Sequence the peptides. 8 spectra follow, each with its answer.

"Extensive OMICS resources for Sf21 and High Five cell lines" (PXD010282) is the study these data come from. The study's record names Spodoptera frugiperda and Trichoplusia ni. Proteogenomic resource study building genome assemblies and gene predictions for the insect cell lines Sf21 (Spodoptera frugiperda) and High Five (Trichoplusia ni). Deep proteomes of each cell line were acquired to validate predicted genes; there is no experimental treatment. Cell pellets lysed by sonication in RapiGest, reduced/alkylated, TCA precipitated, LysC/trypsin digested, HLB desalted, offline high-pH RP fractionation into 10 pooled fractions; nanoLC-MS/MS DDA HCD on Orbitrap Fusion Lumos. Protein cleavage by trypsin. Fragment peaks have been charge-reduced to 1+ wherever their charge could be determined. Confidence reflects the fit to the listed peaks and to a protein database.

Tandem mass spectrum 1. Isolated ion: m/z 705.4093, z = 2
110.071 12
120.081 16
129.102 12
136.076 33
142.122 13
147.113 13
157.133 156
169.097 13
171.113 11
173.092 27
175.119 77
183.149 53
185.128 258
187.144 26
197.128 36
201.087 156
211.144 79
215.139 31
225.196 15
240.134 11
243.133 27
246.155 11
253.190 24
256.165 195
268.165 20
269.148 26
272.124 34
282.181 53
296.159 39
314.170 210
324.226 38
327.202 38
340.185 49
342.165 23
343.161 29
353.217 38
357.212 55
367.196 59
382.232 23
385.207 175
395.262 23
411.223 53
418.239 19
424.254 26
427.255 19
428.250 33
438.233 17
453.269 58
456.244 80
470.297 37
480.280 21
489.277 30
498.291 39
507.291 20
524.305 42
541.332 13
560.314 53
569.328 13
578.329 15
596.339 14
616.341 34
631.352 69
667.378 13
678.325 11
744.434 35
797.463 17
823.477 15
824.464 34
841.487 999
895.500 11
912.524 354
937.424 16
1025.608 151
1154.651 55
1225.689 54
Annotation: 175.119 [y1] | 246.155 [y2] | 418.239 [y4] | 489.277 [y5] | 560.314 [y6] | 631.352 [y7] | 744.434 [y8] | 841.487 [y9] | 912.524 [y10] | 1025.608 [y11] | 1154.651 [y12] | 1225.689 [y13] | 185.128 [b2] | 256.165 [b3] | 385.207 [b4] | 498.291 [b5] | 569.328 [b6] | 823.477 [y9-H2O] | 824.464 [y9-NH3] | 895.500 [y10-NH3] | 367.196 [b4-H2O] | 480.280 [b5-H2O] | 157.133 [a2] | 357.212 [a4] | 470.297 [a5] | 541.332 [a6] | 169.097 [int. AP] | 173.092 [int. AT] | 183.149 [int. PL-CO] | 201.087 [int. AE] | 211.144 [int. PL] | 215.139 [int. EL-CO] | 243.133 [int. EL] | 282.181 [int. LAP] | 296.159 [int. LAE-H2O] | 314.170 [int. LAE] | 327.202 [int. LAAA] | 353.217 [int. APLA] | 395.262 [int. LAPL] | 411.223 [int. ELAP] | 424.254 [int. PLAAA] | 427.255 [int. LAEL]
Rank 1: ALAELAPLAAATAAR
Match confidence: 0.99
Mods: none; Calculated monoisotopic mass: 1408.8038 Da; Source protein: Uncharacterized protein LOC118276831 isoform X1 (LOC118276831, A0A9R0E061); Precursor neutral mass: 1408.804 Da; Order taken from the database: A1-L2, T12-A13

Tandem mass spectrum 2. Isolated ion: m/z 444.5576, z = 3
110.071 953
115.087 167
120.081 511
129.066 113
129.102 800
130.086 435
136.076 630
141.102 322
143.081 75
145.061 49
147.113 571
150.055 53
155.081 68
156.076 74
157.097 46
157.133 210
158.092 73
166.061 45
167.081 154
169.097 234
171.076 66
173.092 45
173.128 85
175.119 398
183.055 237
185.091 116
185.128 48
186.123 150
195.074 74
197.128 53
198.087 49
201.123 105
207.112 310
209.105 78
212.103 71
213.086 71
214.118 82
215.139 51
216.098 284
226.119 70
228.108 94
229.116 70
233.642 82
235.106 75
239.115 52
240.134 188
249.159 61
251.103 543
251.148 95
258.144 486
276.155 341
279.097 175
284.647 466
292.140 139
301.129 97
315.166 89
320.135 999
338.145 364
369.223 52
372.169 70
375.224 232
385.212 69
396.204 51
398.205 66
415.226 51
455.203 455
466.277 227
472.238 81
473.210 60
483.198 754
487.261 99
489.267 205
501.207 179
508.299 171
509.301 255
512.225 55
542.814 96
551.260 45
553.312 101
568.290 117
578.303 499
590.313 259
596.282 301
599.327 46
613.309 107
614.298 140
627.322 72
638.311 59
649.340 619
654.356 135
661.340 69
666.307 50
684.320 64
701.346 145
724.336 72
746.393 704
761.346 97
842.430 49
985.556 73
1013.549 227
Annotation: 147.113 [y1] | 276.155 [y2] | 375.224 [y3] | 489.267 [y4] | 590.313 [y5] | 338.145 [b3] | 501.207 [b4] | 614.298 [b5] | 129.102 [y1-H2O] | 130.086 [y1-NH3] | 258.144 [y2-H2O] | 472.238 [y4-NH3] | 701.346 [y6-NH3] | 320.135 [b3-H2O] | 483.198 [b4-H2O] | 596.282 [b5-H2O] | 724.336 [b6-H2O] | 173.092 [a2] | 473.210 [a4] | 315.166 [int. TNV] | 372.169 [int. AHY] | 110.071 [imm(H)] | 136.076 [imm(Y)]
Rank 1: EAHYLQTNVEK
Match confidence: 0.99
Mods: none; Calculated monoisotopic mass: 1330.6517 Da; Precursor neutral mass: 1330.651 Da; Order taken from the database: E1-H3

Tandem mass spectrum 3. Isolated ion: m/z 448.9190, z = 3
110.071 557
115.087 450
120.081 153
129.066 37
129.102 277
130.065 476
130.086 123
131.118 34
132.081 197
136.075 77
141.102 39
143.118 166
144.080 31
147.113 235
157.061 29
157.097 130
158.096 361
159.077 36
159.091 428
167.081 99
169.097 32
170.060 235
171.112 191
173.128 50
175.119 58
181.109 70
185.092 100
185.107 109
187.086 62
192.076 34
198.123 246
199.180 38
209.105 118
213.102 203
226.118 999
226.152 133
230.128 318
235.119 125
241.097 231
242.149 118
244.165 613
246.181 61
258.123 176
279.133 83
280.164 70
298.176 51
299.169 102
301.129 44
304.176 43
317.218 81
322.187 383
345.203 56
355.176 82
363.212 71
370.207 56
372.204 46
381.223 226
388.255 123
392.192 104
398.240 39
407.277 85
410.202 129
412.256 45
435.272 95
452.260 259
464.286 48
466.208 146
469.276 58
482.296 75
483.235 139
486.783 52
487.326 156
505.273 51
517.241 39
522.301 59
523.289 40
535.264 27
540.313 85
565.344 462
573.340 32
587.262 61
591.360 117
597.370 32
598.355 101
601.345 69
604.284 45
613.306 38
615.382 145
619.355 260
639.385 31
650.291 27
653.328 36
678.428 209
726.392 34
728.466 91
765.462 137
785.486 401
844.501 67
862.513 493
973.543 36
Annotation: 147.113 [y1] | 244.165 [y2] | 381.223 [y3] | 452.260 [y4] | 565.344 [y5] | 678.428 [y6] | 765.462 [y7] | 862.513 [y8] | 258.123 [b2] | 355.176 [b3] | 483.235 [b4] | 129.102 [y1-H2O] | 130.086 [y1-NH3] | 363.212 [y3-H2O] | 844.501 [y8-H2O] | 973.543 [y9-NH3] | 486.783 [y9-H2O++] | 466.208 [b4-NH3] | 650.291 [b6-NH3] | 230.128 [a2] | 280.164 [int. PSI-H2O] | 298.176 [int. PSI] | 322.187 [int. LAH] | 410.202 [int. PQPS] | 435.272 [int. ILAH] | 482.296 [int. PSILA] | 523.289 [int. PQPSI] | 619.355 [int. PSILAH] | 110.071 [imm(H)] | 159.091 [imm(W)]
Rank 1: WAPQPSILAHPK
Match confidence: 0.99
Mods: none; Calculated monoisotopic mass: 1343.7350 Da; Precursor neutral mass: 1343.735 Da; Order taken from the database: W1-A2

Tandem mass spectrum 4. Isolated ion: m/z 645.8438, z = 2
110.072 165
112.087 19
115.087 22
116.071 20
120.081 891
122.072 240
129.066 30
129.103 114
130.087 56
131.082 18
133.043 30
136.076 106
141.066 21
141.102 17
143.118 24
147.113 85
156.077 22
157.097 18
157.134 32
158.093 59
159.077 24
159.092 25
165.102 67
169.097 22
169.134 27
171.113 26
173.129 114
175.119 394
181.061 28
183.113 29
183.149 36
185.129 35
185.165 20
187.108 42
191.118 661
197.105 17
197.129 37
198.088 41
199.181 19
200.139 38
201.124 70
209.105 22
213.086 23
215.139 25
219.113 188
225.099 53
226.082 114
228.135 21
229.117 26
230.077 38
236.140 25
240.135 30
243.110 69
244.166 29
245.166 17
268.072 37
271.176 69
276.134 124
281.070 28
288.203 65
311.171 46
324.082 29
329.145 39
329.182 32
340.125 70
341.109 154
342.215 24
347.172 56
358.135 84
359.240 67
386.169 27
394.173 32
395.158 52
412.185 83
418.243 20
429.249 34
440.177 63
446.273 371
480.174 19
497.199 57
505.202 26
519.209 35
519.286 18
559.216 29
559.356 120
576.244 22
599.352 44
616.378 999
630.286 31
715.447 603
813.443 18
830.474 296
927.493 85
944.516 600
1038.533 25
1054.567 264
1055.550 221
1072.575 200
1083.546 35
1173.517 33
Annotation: 175.119 [y1] | 288.203 [y2] | 359.240 [y3] | 446.273 [y4] | 559.356 [y5] | 616.378 [y6] | 715.447 [y7] | 830.474 [y8] | 944.516 [y9] | 1072.575 [y10] | 219.113 [b2] | 347.172 [b3] | 576.244 [b5] | 158.093 [y1-NH3] | 271.176 [y2-NH3] | 342.215 [y3-NH3] | 429.249 [y4-NH3] | 599.352 [y6-NH3] | 813.443 [y8-NH3] | 927.493 [y9-NH3] | 1054.567 [y10-H2O] | 1055.550 [y10-NH3] | 559.216 [b5-NH3] | 191.118 [a2] | 129.103 [int. VG-CO] | 131.082 [int. SA-CO] | 141.066 [int. SA-H2O] | 143.118 [int. GI-CO] | 157.097 [int. VG] | 157.134 [int. AL-CO] | 159.077 [int. SA] | 171.113 [int. GI] | 173.129 [int. IS-CO] | 183.113 [int. IS-H2O] | 185.129 [int. AL] | 201.124 [int. IS] | 230.077 [int. ND] | 243.110 [int. QN] | 276.134 [int. FQ] | 329.145 [int. NDV] | 329.182 [int. GISA] | 358.135 [int. QND] | 386.169 [int. NDVG] | 505.202 [int. FQND] | 112.087 [imm(R-NH3)] | 120.081 [imm(F)]
Rank 1: AFQNDVGISALR
Match confidence: 0.99
Mods: none; Calculated monoisotopic mass: 1289.6728 Da; Precursor neutral mass: 1289.673 Da; Order taken from the database: A1-F2

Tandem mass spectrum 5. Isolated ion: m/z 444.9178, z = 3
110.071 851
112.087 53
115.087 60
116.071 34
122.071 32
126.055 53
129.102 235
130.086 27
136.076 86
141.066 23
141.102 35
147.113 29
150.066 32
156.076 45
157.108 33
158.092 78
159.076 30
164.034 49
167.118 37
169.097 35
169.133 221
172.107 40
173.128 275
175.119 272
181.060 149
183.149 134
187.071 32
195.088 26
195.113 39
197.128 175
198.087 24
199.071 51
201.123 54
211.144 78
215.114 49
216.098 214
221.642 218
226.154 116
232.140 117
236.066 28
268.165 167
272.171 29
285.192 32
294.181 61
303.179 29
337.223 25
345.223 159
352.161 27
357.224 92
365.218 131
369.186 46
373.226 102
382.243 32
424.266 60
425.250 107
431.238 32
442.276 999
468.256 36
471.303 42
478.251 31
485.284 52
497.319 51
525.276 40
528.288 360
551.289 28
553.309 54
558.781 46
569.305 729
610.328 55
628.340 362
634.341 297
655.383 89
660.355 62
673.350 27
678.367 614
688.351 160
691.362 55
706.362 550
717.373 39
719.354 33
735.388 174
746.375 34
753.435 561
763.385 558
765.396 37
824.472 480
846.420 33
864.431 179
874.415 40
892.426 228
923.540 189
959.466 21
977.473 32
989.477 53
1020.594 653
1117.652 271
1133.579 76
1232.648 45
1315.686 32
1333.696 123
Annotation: 175.119 [y1] | 303.179 [y3] | 431.238 [y4] | 528.288 [y5] | 753.435 [y7] | 824.472 [y8] | 923.540 [y9] | 1020.594 [y10] | 1117.652 [y11] | 216.098 [b2] | 157.108 [y1-H2O] | 158.092 [y1-NH3] | 198.087 [b2-H2O] | 199.071 [b2-NH3] | 268.165 [int. PVA] | 294.181 [int. PPV] | 365.218 [int. PPVA] | 112.087 [imm(R-NH3)]
Rank 1: SQPPVAPKPQGAR
Match confidence: 0.95
Mods: none; Calculated monoisotopic mass: 1331.7310 Da; Precursor neutral mass: 1331.732 Da; Order taken from the database: S1-Q2, P7-K8, G11-A12

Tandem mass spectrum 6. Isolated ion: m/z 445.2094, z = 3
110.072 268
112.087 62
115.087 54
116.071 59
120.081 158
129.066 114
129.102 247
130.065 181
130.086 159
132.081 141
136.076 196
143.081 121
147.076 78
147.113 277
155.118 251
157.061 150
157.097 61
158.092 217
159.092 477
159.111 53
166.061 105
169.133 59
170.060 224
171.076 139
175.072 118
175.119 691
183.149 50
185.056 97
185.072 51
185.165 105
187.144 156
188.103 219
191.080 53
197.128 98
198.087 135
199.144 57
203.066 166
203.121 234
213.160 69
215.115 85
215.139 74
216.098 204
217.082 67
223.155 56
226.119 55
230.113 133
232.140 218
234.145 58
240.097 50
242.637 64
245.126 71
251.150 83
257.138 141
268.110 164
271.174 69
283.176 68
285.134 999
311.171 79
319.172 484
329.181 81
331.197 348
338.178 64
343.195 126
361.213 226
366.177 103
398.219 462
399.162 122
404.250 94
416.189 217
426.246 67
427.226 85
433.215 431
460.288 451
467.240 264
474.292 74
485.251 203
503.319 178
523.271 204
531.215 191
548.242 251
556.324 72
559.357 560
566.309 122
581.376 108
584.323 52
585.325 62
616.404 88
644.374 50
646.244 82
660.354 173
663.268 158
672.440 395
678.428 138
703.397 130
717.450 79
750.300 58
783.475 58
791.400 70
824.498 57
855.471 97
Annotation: 175.119 [y1] | 232.140 [y2] | 319.172 [y3] | 433.215 [y4] | 548.242 [y5] | 663.268 [y6] | 750.300 [y7] | 285.134 [b2] | 398.219 [b3] | 485.251 [b4] | 584.323 [b5] | 158.092 [y1-NH3] | 215.115 [y2-NH3] | 416.189 [y4-NH3] | 531.215 [y5-NH3] | 646.244 [y6-NH3] | 467.240 [b4-H2O] | 566.309 [b5-H2O] | 257.138 [a2] | 556.324 [a5] | 110.072 [imm(H)] | 112.087 [imm(R-NH3)] | 120.081 [imm(F)]
Rank 1: FHISVSDDNSGR
Match confidence: 0.99
Mods: none; Calculated monoisotopic mass: 1332.6058 Da; Precursor neutral mass: 1332.606 Da; Order taken from the database: F1-H2

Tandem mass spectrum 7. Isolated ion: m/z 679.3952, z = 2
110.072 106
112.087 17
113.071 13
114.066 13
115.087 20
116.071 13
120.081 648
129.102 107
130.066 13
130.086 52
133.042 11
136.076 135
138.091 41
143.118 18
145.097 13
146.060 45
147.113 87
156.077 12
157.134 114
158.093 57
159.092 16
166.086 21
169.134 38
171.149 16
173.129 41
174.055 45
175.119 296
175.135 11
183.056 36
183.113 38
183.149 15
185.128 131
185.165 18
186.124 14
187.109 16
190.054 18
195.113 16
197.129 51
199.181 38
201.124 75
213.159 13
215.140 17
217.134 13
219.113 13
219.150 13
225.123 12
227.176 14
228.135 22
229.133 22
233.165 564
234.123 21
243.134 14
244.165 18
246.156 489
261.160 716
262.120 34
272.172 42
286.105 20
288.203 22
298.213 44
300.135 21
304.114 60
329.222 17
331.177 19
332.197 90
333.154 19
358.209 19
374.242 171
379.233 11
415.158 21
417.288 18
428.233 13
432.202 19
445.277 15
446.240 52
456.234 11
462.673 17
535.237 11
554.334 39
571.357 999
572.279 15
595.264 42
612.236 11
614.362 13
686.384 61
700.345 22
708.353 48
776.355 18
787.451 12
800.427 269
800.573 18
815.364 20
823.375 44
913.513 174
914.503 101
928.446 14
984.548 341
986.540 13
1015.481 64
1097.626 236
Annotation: 175.119 [y1] | 288.203 [y2] | 571.357 [y5] | 686.384 [y6] | 800.427 [y7] | 913.513 [y8] | 984.548 [y9] | 1097.626 [y10] | 261.160 [b2] | 374.242 [b3] | 445.277 [b4] | 158.093 [y1-NH3] | 358.209 [y3-NH3] | 554.334 [y5-NH3] | 233.165 [a2] | 417.288 [a4] | 157.134 [int. LA-CO] | 169.134 [int. PV-CO] | 173.129 [int. SL-CO] | 183.113 [int. SL-H2O] | 185.128 [int. LA] | 187.109 [int. VS] | 197.129 [int. PV] | 201.124 [int. SL] | 228.135 [int. LN] | 298.213 [int. LAL] | 332.197 [int. FLA] | 112.087 [imm(R-NH3)] | 120.081 [imm(F)]
Rank 1: LFLALNDPVSLR
Match confidence: 0.99
Mods: none; Calculated monoisotopic mass: 1356.7765 Da; Source protein: Ubiquitin carboxyl-terminal hydrolase 35 isoform X1 (LOC118267299, A0A9R0D1S9); Precursor neutral mass: 1356.776 Da; Order taken from the database: L1-F2, P8-S10

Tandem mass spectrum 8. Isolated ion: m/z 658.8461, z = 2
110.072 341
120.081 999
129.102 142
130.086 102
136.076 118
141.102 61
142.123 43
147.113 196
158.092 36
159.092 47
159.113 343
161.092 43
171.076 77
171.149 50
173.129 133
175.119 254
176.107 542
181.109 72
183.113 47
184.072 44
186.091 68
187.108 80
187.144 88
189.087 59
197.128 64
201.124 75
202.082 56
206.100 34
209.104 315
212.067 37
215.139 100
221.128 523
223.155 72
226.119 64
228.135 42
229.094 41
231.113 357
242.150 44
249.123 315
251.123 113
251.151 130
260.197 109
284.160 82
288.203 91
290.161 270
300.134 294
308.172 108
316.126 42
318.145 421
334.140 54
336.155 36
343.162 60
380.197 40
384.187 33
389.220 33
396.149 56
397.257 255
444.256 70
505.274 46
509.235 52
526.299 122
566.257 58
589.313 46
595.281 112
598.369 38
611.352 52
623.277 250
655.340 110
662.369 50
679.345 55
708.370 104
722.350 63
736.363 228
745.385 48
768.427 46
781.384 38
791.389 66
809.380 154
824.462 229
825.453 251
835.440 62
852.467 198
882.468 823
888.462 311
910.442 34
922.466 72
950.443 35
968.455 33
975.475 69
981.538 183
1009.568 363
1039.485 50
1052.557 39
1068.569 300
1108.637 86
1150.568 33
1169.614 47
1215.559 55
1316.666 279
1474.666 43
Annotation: 147.113 [y1] | 260.197 [y2] | 397.257 [y3] | 526.299 [y4] | 655.340 [y5] | 768.427 [y6] | 825.453 [y7] | 882.468 [y8] | 981.538 [y9] | 1068.569 [y10] | 1169.614 [y11] | 249.123 [b2] | 336.155 [b3] | 791.389 [b8] | 129.102 [y1-H2O] | 130.086 [y1-NH3] | 231.113 [b2-H2O] | 318.145 [b3-H2O] | 1039.485 [b10-H2O] | 221.128 [a2] | 159.113 [int. SV-CO] | 161.092 [int. TS-CO] | 171.076 [int. TS-H2O] | 187.108 [int. SV] | 189.087 [int. TS] | 223.155 [int. HI-CO] | 228.135 [int. GGL] | 251.151 [int. HI] | 396.149 [int. EEH] | 509.235 [int. LEEH] | 110.072 [imm(H)] | 120.081 [imm(F)]
Rank 1: FTSVGGLEEHIK
Match confidence: 0.99
Mods: none; Calculated monoisotopic mass: 1315.6772 Da; Precursor neutral mass: 1315.678 Da; Order taken from the database: none